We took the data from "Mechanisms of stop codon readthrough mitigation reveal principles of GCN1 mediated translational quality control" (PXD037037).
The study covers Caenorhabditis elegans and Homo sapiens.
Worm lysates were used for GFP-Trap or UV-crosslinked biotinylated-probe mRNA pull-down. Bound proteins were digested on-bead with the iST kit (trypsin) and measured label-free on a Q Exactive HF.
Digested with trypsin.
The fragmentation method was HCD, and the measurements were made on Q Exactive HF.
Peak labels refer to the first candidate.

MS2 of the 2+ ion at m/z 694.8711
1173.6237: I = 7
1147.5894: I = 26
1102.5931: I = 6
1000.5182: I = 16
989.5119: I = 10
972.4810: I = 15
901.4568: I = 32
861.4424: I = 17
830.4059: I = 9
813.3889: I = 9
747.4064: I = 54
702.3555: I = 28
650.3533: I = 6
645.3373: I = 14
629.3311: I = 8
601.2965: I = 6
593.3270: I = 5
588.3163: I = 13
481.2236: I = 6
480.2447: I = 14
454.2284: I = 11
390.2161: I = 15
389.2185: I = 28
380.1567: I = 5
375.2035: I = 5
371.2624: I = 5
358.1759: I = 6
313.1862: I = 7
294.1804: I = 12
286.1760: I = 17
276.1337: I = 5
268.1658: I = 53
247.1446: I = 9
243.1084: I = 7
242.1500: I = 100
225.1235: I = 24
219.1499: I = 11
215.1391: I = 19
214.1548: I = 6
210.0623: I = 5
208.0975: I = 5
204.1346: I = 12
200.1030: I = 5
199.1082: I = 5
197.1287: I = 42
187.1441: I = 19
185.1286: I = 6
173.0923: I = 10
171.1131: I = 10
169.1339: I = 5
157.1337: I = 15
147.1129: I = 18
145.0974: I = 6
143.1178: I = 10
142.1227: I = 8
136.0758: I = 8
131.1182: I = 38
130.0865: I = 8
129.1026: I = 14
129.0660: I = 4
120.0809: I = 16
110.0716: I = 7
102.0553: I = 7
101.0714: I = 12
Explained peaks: 101.0714: imm(Q); 120.0809: imm(F); 129.1026: y1-H2O; 130.0865: y1-NH3; 143.1178: internal VA-CO; 147.1129: y1; 171.1131: internal VA; 199.1082: internal PT; 200.1030: internal AQ; 204.1346: y2; 214.1548: a2; 219.1499: internal FV-CO; 225.1235: b2-NH3; 242.1500: b2; 243.1084: internal QGG; 247.1446: internal FV; 276.1337: internal QF; 375.2035: internal QFV; 389.2185: b3; 390.2161: y3; 588.3163: y5; 629.3311: y12-H2O++; 645.3373: y6; 702.3555: y7; 813.3889: y8-NH3; 830.4059: y8; 901.4568: y9; 1000.5182: y10; 1147.5894: y11
Call: LQFVAQGGPTWGK, 99%
Elemental formula: C65H97N17O17; Calculated mass: 1387.7248 Da; Precursor mass error: +2.0 ppm; Cleavages seen: 10 of 12; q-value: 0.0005; Species: Caenorhabditis elegans
Likely co-fragmented peptide: ITAIQNPGLGEFK, charge 2, m/z 694.38; its peaks: 215.1391: b2; 286.1760: b3; 294.1804: y2; 480.2447: y4; 593.3270: y5; 650.3533: y6; 747.4064: y7; 861.4424: y8; 989.5119: y9; 1102.5931: y10; 1173.6237: y11